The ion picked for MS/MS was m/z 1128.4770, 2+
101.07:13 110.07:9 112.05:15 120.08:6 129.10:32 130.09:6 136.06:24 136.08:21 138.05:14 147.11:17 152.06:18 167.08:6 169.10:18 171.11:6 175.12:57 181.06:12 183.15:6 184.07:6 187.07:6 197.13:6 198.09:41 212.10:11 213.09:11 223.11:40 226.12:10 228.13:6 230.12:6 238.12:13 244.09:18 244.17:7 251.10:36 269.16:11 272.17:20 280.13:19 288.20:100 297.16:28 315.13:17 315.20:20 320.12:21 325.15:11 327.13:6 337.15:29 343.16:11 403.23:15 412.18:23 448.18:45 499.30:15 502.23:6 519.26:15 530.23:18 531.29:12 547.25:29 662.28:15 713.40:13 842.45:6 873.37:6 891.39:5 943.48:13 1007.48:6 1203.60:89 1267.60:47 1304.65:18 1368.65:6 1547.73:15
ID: SYS[Phospho]QVDQTPYTEM[Oxidation]VQDLR (prob. 75%); alternatively S[Phospho]YSQVDQTPYTEM[Oxidation]VQDLR (prob. 20%); alternatively SYSQVDQT[Phospho]PYTEM[Oxidation]VQDLR (prob. 5%)
The fragments leave the site open.
Protein: Transcription factor vib-1 (vib-1, Q9C2N1)
Assigned peaks (first sequence):
288.20 → y2
1203.60 → y10-CH4SO
175.12 → y1
1267.60 → y10
448.18 → b4-H3PO4
223.11 → a2
251.10 → b2
547.25 → b5-H3PO4
320.12 → b3-H3PO4
136.08 → imm Y
1304.65 → y11-CH4SO
1547.73 → y13-CH4SO
662.28 → b6-H3PO4
403.23 → y3
713.40 → y6-CH4SO
101.07 → imm Q
531.29 → y4
343.16 → int. QVD
1007.48 → y8
1368.65 → y11

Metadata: organism=Neurospora crassa. The sample: strain: FGSC 2489; genotype: wild type; medium: Vogel's salts, pre-grown on 2% sucrose; treatment: D-galacturonic acid + L-rhamnose; dose: 1 mM each; time: 2 minute; extract: IMAC phosphopeptide enrichment. Digestion was done with trypsin. Data acquired on Q Exactive.